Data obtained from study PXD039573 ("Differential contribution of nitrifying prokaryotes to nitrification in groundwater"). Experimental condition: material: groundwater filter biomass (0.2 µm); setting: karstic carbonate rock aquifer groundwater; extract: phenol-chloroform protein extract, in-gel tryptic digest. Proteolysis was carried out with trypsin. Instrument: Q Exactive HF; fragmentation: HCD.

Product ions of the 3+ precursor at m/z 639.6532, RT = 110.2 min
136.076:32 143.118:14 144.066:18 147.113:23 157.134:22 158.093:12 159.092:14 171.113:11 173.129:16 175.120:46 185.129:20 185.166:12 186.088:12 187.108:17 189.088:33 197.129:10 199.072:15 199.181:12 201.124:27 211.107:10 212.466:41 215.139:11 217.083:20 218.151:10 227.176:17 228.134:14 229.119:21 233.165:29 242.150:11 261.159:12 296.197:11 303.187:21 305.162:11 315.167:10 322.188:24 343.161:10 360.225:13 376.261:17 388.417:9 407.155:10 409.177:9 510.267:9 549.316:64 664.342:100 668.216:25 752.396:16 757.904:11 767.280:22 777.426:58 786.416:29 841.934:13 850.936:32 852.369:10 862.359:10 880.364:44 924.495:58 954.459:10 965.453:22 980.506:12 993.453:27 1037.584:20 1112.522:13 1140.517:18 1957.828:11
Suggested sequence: DTEGQDVLLFIDNIFR and a sodium ion in place of a proton (+21.982 Da), position not fixed by the fragments
Certainty: 90%
Measured neutral mass: 1915.938 Da
Interpreted peaks:
y1-NH3: 158.093
y1: 175.120
internal-GQ: 186.088
a2: 189.088
b2-H2O: 199.072
internal-LL-CO: 199.181
internal-ID-CO: 201.124
b2: 217.083
internal-LL: 227.176
internal-NI: 228.134
internal-ID: 229.119
internal-LF-CO: 233.165
internal-LF: 261.159
y2-NH3: 305.162
y2: 322.188
internal-IDN: 343.161
y4: 549.316
y5: 664.342
b6: 668.216
y12++: 757.904
b7: 767.280
y6: 777.426
y13++: 786.416
y14-H2O++: 841.934
y14++: 850.936
a8: 852.369
b8-H2O: 862.359
b8: 880.364
y7: 924.495
a9: 965.453
b9: 993.453
y8: 1037.584
a10: 1112.522
b10: 1140.517